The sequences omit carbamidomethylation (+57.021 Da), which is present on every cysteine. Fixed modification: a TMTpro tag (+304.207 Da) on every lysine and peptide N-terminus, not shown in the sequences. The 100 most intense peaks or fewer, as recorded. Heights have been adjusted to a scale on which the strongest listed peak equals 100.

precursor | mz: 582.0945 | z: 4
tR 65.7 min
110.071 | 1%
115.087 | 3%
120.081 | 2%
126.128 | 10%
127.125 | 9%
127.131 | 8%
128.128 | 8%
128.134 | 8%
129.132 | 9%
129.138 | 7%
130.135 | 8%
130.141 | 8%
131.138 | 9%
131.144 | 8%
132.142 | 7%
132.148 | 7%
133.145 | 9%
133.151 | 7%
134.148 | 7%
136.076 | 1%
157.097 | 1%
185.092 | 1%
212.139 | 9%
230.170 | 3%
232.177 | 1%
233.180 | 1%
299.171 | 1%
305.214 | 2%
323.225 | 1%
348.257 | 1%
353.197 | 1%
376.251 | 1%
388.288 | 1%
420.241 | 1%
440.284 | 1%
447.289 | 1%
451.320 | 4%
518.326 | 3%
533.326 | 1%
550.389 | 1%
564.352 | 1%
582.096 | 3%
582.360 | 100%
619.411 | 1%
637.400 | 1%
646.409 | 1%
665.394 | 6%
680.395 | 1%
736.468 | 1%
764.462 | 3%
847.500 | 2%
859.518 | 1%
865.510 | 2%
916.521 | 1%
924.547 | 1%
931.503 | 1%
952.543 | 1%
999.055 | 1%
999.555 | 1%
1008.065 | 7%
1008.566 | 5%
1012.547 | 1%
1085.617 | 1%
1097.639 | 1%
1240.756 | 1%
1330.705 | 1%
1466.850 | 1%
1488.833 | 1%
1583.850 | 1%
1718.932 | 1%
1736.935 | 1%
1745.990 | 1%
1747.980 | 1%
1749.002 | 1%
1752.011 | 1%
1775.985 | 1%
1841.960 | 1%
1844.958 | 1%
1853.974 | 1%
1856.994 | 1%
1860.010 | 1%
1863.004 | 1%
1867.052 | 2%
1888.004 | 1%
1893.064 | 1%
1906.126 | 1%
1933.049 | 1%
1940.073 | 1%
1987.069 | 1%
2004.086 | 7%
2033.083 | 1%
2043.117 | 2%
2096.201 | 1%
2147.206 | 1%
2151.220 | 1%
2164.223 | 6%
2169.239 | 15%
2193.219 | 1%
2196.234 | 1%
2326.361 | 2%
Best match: DLFQKPEVSTVK + a sodium ion in place of a proton (+21.982 Da) (site open) - low, 40%
Observed mass: 2324.349 Da
Peak identities:
451.320  y1
550.389  y2
1085.617  y7
1906.126  y11
420.241  b1
533.326  b2
680.395  b3
1240.756  b5
1488.833  b7
1775.985  b10
1747.980  a10
582.096  p^4
120.081  F immonium
305.214  whole tag
126.128  reporter ion
127.125  reporter ion
127.131  reporter ion
128.128  reporter ion
128.134  reporter ion
129.132  reporter ion
129.138  reporter ion
130.135  reporter ion
130.141  reporter ion
131.138  reporter ion
131.144  reporter ion
132.142  reporter ion
132.148  reporter ion
133.145  reporter ion
133.151  reporter ion
134.148  reporter ion

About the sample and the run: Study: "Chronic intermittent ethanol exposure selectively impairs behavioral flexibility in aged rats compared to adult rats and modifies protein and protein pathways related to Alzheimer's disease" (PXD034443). The sample under study is from Rattus norvegicus. Sample conditions: material: hippocampus; time: young adult (8 weeks old at start); tmt mix: ethanol gavage and water gavage rats; fraction: 13. Digestion enzyme: trypsin. Source instrument: Q Exactive HF.